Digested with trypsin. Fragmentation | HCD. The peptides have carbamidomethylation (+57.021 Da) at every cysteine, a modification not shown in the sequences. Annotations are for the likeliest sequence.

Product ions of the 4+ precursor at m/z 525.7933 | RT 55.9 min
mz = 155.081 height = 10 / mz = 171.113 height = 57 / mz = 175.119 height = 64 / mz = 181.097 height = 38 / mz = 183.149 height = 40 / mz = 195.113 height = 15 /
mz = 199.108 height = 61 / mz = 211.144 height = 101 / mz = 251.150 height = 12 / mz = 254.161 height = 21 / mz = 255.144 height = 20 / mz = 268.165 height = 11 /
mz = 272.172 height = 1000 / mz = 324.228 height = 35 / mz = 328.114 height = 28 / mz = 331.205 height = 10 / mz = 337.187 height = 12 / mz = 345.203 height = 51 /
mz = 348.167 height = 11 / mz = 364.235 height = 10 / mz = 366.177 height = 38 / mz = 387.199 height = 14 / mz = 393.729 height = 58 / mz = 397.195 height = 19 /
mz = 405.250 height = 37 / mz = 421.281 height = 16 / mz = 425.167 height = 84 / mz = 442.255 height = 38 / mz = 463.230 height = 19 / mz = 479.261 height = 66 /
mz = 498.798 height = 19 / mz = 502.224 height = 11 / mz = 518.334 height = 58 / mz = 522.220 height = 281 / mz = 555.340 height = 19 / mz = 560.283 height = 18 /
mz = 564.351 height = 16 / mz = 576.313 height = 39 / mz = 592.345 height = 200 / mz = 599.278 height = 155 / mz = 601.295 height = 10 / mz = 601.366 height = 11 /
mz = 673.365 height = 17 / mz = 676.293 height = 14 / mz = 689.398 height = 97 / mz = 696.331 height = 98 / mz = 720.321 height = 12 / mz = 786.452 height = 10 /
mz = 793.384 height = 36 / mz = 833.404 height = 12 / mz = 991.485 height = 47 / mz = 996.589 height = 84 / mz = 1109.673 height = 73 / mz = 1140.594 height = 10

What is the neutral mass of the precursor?
Evaluating 4 × (m/z − 1.00728) gives 2099.144 Da.

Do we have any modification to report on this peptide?
No.

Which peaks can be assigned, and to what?
272.172 y2
522.220 int PPPDD
592.345 b5
599.278 y5
211.144 int LP
696.331 y6
689.398 b6
425.167 int PPDD
996.589 b9
1109.673 b10
479.261 b4
175.119 y1
199.108 int PT
393.729 b7++
518.334 int PPPLI
171.113 int PT-CO
345.203 b6++
991.485 y9
183.149 int LP-CO
366.177 b3
442.255 b8++
181.097 int PT-H2O
405.250 int LPPP
793.384 y7
324.228 int ILP
328.114 int PDD
254.161 y2-H2O
255.144 y2-NH3
397.195 y7++
498.798 b9++
555.340 b10++
564.351 a5
421.281 int ILPP
195.113 int PP
387.199 y3
251.150 int LH
348.167 b3-H2O
502.224 y4
786.452 b7
364.235 int LHI

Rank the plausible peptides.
{"DLHILPPPLIPTPPPDDPR": "99%"}